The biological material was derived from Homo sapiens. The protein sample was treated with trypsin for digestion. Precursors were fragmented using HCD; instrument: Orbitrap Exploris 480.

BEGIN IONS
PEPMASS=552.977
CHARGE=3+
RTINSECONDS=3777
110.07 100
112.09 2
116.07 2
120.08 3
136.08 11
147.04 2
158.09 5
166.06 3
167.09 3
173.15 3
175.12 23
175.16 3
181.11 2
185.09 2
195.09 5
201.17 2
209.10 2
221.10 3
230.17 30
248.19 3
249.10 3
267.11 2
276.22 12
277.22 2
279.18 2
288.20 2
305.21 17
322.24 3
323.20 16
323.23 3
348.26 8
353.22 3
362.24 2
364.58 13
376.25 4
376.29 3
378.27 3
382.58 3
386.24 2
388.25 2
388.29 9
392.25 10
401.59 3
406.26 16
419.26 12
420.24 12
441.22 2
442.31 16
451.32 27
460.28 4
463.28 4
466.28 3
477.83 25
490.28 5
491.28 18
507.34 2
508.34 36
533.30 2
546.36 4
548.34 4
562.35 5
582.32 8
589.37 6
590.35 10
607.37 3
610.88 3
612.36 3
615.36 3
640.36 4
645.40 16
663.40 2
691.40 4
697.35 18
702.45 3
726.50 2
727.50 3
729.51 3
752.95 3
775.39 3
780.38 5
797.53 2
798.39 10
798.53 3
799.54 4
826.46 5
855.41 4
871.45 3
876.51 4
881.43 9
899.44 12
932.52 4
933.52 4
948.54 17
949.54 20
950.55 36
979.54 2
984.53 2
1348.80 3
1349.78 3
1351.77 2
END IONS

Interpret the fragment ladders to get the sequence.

Since the precursor at m/z 552.977 has charge 3+, its neutral mass is 1655.909 Da.

y ladder (C-terminus first), start = water + proton (19.018):
y1 451.32: +432.30 = K(+304.21)
y2 508.34: +57.02 = G
y3 645.40: +137.06 = H
MH+ - last y ion: 1011.52 = a gap, not read here

The b series goes from the N-terminus, and its starting value is a proton (1.007):
b1 419.26: +418.25 = N with the terminal +304.21
b2 582.32: +163.06 = Y
b3 697.35: +115.03 = D
b4 798.39: +101.04 = T
b5 899.44: +101.05 = T

Joining the ladders at b 899.44 and y 645.40: 113.08 = L/I

It matches (+304.21)-NYDTTIHGK(+304.21), which is 1655.913 Da by calculation. Note that the steps do not separate L from I.

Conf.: confident
Peak labels: {"immonium H": 110.07, "immonium Y": 136.08, "intact tag": 305.21, "y3^2": 323.20, "b1": 419.26, "y1": 451.32, "y2": 508.34, "b2": 582.32, "y3": 645.40, "b3": 697.35, "b4-H2O": 780.38, "b4": 798.39, "a5": 871.45, "b5-H2O": 881.43, "b5": 899.44}